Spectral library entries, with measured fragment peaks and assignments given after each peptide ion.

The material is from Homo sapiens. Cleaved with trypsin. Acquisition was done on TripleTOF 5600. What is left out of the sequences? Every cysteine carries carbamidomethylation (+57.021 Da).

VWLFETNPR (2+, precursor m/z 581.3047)
84.083,14.2
86.098,25.5 <immonium L/I>
110.072,12.8
120.081,22.6 <immonium F>
127.087,28.6
129.101,11.2
130.069,12.8
136.079,22.7
147.113,8.4
159.092,24.0 <immonium W>
175.120,9.2 <y1>
187.090,10.2
199.183,10.4
213.087,8.8
219.115,8.4
233.163,10.6
234.128,11.6
235.117,9.8
239.121,7.4
255.150,23.1 <y2-NH3>
258.150,12.9
258.163,35.6 <a2>
272.175,21.3 <y2>
286.153,62.7 <b2>
286.168,10.0
369.189,7.8 <y3-NH3>
399.224,8.4
449.226,8.4
487.270,21.3 <y4>
491.230,8.6
524.292,8.4
559.294,13.0
585.362,8.4
616.288,21.0
616.311,25.2 <y5>
634.317,9.6
684.368,13.0
711.252,13.0
716.437,7.8
718.387,8.8
721.365,7.8
743.390,7.8
749.356,14.8
763.355,56.9
763.381,74.1 <y6>
763.410,17.2
786.350,21.2
787.476,15.4
797.458,11.2
811.457,13.0
840.484,9.6
876.454,100.0 <y7>
876.484,69.8
876.514,10.0
877.429,8.4
877.472,14.3
900.448,14.5
935.398,23.9
935.454,9.8
987.559,8.8
1062.551,21.8 <y8>
Match confidence: 0.99

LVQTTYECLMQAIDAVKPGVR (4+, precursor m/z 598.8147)
86.097,76.2 <immonium L/I>
101.071,21.4 <immonium Q>
104.051,29.7 <immonium M>
129.103,21.4
136.075,27.0 <immonium Y>
175.122,27.3 <y1>
185.165,43.3 <a2>
213.158,32.6 <b2>
217.136,24.4
242.156,46.5
246.130,21.4
290.084,21.4
329.194,52.1
331.148,27.9
355.229,30.7
371.192,22.4 <int. AIDA>
385.148,21.5
428.262,99.3 <y4>
428.278,55.7
477.790,30.2 <y9²⁺>
482.241,28.2
499.281,27.1
499.297,67.6
499.313,21.6
507.298,23.1
513.318,72.7 <y10²⁺>
556.347,89.8 <y5>
568.327,29.9 <y11-H2O²⁺>
568.833,75.9 <y11-NH3²⁺>
577.347,97.8 <y11²⁺>
612.398,24.0
642.839,49.8
642.864,81.5 <y12²⁺>
642.895,35.8
655.413,43.3 <y6>
670.361,22.1
688.384,21.6
699.377,29.7
699.398,92.5 <y13²⁺>
699.420,100.0
706.382,43.5 <b6>
721.375,21.4
726.460,81.1 <y7>
726.481,24.6
779.418,59.3 <y14²⁺>
817.394,26.3 <b7-H2O>
827.446,21.7
827.478,67.1
835.443,24.3
836.483,38.1
841.481,78.3 <y8>
841.517,95.4
843.946,31.1 <y15²⁺>
854.502,21.6
855.505,24.8
940.558,30.2
954.559,32.6 <y9>
954.594,56.9
977.414,22.1
995.455,43.3 <b8>
1025.611,21.6 <y10>
1025.632,46.0
1025.661,27.0
1153.659,42.6 <y11>
Match confidence: 0.99